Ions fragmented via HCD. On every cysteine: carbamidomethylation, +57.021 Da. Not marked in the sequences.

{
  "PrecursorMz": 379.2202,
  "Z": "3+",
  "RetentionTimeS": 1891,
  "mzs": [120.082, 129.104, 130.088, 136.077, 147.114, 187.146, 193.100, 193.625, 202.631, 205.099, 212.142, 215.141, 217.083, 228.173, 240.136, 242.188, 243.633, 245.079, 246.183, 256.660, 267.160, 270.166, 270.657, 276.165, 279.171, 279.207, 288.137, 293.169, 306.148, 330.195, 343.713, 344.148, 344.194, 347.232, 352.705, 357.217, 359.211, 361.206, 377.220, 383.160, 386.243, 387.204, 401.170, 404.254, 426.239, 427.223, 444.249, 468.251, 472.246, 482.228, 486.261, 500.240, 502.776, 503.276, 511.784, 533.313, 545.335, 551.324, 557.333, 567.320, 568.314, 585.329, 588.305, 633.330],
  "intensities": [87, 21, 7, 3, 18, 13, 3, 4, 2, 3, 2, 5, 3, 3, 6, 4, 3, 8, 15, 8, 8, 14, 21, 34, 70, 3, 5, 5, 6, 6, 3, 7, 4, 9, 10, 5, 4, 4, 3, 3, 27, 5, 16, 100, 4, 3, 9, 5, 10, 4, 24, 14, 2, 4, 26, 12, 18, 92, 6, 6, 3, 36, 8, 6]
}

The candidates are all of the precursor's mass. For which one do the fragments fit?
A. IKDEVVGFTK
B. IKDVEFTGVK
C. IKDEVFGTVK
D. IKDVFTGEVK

IKDEVFGTVK, candidate C. Matched b and y ion counts: 10 for A, 11 for B, 14 for C and 6 for D.

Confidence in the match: 99%
Marked peaks: 404.254 is y4, 551.324 is y5, 120.082 is imm F, 585.329 is b5, 276.165 is y5 2+, 386.243 is y4-H2O, 511.784 is y9 2+, 486.261 is b4, 129.104 is y1-H2O, 147.114 is y1, 246.183 is y2, 533.313 is y5-H2O, 472.246 is internal-KDEV, 347.232 is y3, 245.079 is internal-DE, 267.160 is y5-H2O 2+, 130.088 is y1-NH3, 344.148 is internal-DEV, 567.320 is b5-H2O, 306.148 is internal-FGT, 557.333 is a5, 293.169 is b5 2+, 288.137 is internal-FGT-H2O, 468.251 is b4-H2O, 357.217 is b3, 503.276 is y9-NH3 2+, 193.625 is y4-H2O 2+, 242.188 is b2, 217.083 is internal-DE-CO, 243.633 is b4 2+, 228.173 is y2-H2O, 205.099 is internal-FG, 502.776 is y9-H2O 2+, 202.631 is y4 2+